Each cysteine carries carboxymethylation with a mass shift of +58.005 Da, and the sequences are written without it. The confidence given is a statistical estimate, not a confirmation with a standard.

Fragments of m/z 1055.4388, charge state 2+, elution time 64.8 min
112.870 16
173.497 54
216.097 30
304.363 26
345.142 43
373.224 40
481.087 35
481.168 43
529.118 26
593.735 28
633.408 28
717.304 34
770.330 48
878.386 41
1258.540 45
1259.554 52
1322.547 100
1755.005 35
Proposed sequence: SQEATEAAPSCVGDM(+15.99)ADTPR 90%
Modifications: oxidation on M15
Calculated mass: 2108.8627 Da
Mass error: +0.2 ppm
Matched intensity: 54%
Labelled peaks:
- 1322.547: y12
- 1259.554: y12-CH4SO M+1
- 770.330: b8-H2O
- 1258.540: y12-CH4SO
- 345.142: b3
- 373.224: y3
- 717.304: b7
- 216.097: b2

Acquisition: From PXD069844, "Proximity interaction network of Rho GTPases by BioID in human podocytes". The biological source of the sample is Homo sapiens. The sample: material: immortalized podocytes, streptavidin pulldown; treatment: BioID bait Cdc42; genotype: wild type. The sample was digested using trypsin. Instrument | Orbitrap Fusion.